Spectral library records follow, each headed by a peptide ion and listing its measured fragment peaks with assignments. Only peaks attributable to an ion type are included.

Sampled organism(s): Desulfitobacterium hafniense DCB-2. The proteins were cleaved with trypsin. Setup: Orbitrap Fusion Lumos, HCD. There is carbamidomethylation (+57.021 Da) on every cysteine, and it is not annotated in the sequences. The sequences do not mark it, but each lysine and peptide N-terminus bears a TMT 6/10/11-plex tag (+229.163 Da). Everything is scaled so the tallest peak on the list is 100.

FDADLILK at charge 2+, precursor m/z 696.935
120.081=26 [imm F]
230.171=100 [cleaved tag]
349.245=6 [a1]
376.278=56 [y1]
377.242=6 [b1]
489.362=21 [y2]
492.269=21 [b2]
602.446=10 [y3]
678.333=47 [b4]
715.532=12 [y4]
763.420=13 [a5]
791.418=24 [b5]
901.599=10 [y6]
904.503=18 [b6]
1016.621=7 [y7]
1017.587=10 [b7]
Confidence in the match: almost certain

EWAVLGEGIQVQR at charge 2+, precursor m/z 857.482
101.071=6 [imm Q]
143.118=5 [internal AV-CO]
158.093=7 [y1-NH3]
159.092=8 [imm W]
171.113=6 [internal AV]
175.120=40 [y1]
187.072=7 [internal GE]
228.135=11 [internal QV]
230.171=72 [cleaved tag]
242.151=5 [internal IQ]
244.094=11 [internal GEG]
258.125=9 [internal WA]
286.152=16 [y2-NH3]
299.173=13 [internal GIQ]
303.179=10 [y2]
331.219=53 [a1]
357.178=10 [internal LGEG]
357.194=7 [internal WAV]
359.215=94 [b1]
385.221=7 [y3-NH3]
402.248=7 [y3]
513.280=7 [y4-NH3]
517.300=20 [a2]
527.285=5 [b2-H2O]
530.307=8 [y4]
545.295=61 [b2]
588.337=17 [a3]
598.322=5 [b3-H2O]
616.333=100 [b3]
687.406=15 [a4]
697.392=5 [b4-H2O]
700.413=53 [y6]
715.401=85 [b4]
828.486=44 [b5]
829.456=8 [y7]
848.476=5 [prec-H2O++]
869.451=7 [y8-NH3]
885.507=22 [b6]
886.478=47 [y8]
982.536=5 [y9-NH3]
986.555=6 [a7]
999.562=59 [y9]
1014.550=25 [b7]
1071.572=58 [b8]
1098.631=43 [y10]
1156.663=7 [a9]
1169.668=53 [y11]
1184.657=17 [b9]
1312.715=10 [b10]
1355.748=69 [y12]
Confidence in the match: almost certain

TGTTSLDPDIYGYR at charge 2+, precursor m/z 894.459
136.076=20 [imm Y]
158.093=10 [y1-NH3]
175.120=23 [y1]
185.093=5 [internal DP-CO]
193.098=10 [internal YG-CO]
213.088=35 [internal DP]
221.093=6 [internal YG]
230.171=37 [cleaved tag]
249.161=4 [internal IY-CO]
277.156=2 [internal IY]
303.224=10 [a1]
321.157=8 [y2-NH3]
326.172=17 [internal LDP]
328.115=7 [internal DPD]
331.219=11 [b1]
334.177=4 [internal IYG]
338.184=4 [y2]
378.179=11 [y3-NH3]
388.241=8 [b2]
395.205=6 [y3]
461.294=7 [a3]
489.289=11 [b3]
541.242=11 [y4-NH3]
558.269=8 [y4]
562.342=4 [a4]
590.337=10 [b4]
649.374=6 [a5]
654.328=2 [y5-NH3]
659.359=6 [b5-H2O]
671.353=61 [y5]
677.369=17 [b5]
762.458=5 [a6]
769.354=3 [y6-NH3]
786.380=2 [y6]
790.454=7 [b6]
866.410=5 [y7-NH3]
883.433=92 [y7]
884.436=100 [y7 M+1]
887.470=4 [b7-H2O]
905.481=46 [b7]
1117.561=16 [b9]
1118.563=18 [b9 M+1]
Confidence in the match: almost certain

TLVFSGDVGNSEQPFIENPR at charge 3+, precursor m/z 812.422
120.081=12 [imm F]
158.093=3 [y1-NH3]
172.072=4 [internal GN]
175.120=13 [y1]
199.072=4 [internal SE-H2O]
217.083=5 [internal SE]
217.134=14 [internal PF-CO]
230.171=13 [cleaved tag]
241.094=4 [internal GNS-H2O]
245.129=15 [internal PF]
255.146=14 [y2-NH3]
259.105=4 [internal GNS]
260.089=8 [internal SGD]
272.173=20 [y2]
331.219=13 [b1]
358.214=4 [internal PFI]
369.190=9 [y3-NH3]
386.216=16 [y3]
407.158=5 [internal FSGD]
416.309=4 [a2]
444.304=31 [b2]
487.257=6 [internal PFIE]
491.761=4 [y8-H2O++]
515.259=18 [y4]
515.378=6 [a3]
543.373=52 [b3]
601.300=4 [internal PFIEN]
628.344=18 [y5]
662.447=4 [a4]
690.442=31 [b4]
775.412=18 [y6]
777.474=10 [b5]
834.496=7 [b6]
855.439=4 [y7-NH3]
872.465=92 [y7]
931.512=3 [b7-H2O]
949.523=100 [b7]
982.513=8 [y8-H2O]
983.500=11 [y8-NH3]
1000.524=14 [y8]
1020.597=4 [a8]
1048.592=16 [b8]
1105.613=14 [b9]
1129.567=9 [y9]
1216.599=7 [y10]
1219.656=6 [b10]
1387.663=7 [y12]
1468.729=6 [y13-H2O]
Confidence in the match: almost certain

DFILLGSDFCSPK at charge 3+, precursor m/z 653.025
120.081=40 [imm F]
133.043=8 [imm C(cam)]
171.113=4 [internal LG]
199.181=3 [internal IL-CO]
203.067=2 [internal SD]
220.076=5 [internal CS-CO]
227.176=2 [internal IL]
230.171=21 [cleaved tag]
237.169=13 [y2++]
242.078=9 [internal GSD-H2O]
248.071=3 [internal CS]
260.088=4 [internal GSD]
308.107=2 [internal FC]
345.198=17 [b1]
373.173=4 [internal LGSD]
376.277=42 [y1]
464.272=11 [a2]
473.330=94 [y2]
492.268=44 [b2]
542.352=5 [y3-H2O]
560.363=39 [y3]
577.357=16 [a3]
605.352=84 [b3]
690.441=8 [a4]
718.436=100 [b4]
720.394=25 [y4]
803.526=3 [a5]
831.521=25 [b5]
867.463=6 [y5]
888.542=10 [b6]
947.580=2 [a7]
975.575=5 [b7]
982.490=2 [y6]
1072.591=3 [b8-H2O]
1090.602=32 [b8]
1126.544=2 [y8]
Confidence in the match: almost certain